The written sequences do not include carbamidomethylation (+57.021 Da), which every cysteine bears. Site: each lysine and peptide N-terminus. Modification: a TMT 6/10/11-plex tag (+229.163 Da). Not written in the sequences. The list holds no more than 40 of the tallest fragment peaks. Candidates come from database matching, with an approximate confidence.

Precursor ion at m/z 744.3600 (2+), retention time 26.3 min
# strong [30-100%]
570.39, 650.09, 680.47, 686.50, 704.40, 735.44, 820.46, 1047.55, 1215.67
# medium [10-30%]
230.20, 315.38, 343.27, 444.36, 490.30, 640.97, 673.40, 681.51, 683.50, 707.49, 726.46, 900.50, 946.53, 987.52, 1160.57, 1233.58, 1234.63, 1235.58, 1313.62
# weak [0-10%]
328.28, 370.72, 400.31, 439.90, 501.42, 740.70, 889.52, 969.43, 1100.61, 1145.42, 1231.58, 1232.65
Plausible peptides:
1. LTGS(ph)LGCSIDR (confidence 99%)
Chemical formula: C55[13C]4H104N16[15N]O23PS
Calculated mass: 1486.7054 Da
Error: +0.0 ppm
Cleavages seen: 7 of 10
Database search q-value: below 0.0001
Protein: Lysosomal-trafficking regulator (LYST, Q99698)
Residues: 2121-2131
Taxon: Homo sapiens
Neutral mass: 1486.705 Da
Order not shown by the fragments: G6-C7, S8-D10
Ions assigned: {"490.30": "y4", "707.49": "y6", "820.46": "y7", "1145.42": "y10", "343.27": "b1", "444.36": "b2", "501.42": "b3", "1313.62": "b10", "889.52": "y8-H3PO4", "969.43": "y8-H2O", "946.53": "y9-H3PO4", "1047.55": "y10-H3PO4", "570.39": "b4-H3PO4", "683.50": "b5-H3PO4", "370.72": "b6-H3PO4++", "900.50": "b7-H3PO4", "1100.61": "b9-H3PO4", "1215.67": "b10-H3PO4", "315.38": "a1", "987.52": "b8-H3PO4 or y8", "735.44": "precursor-H2O++"}

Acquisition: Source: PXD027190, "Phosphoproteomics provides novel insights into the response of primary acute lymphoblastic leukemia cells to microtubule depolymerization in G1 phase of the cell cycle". Sample from Homo sapiens. Protease used: trypsin. Recorded on Orbitrap Fusion Lumos. Fragment tolerance: 0.5 m/z.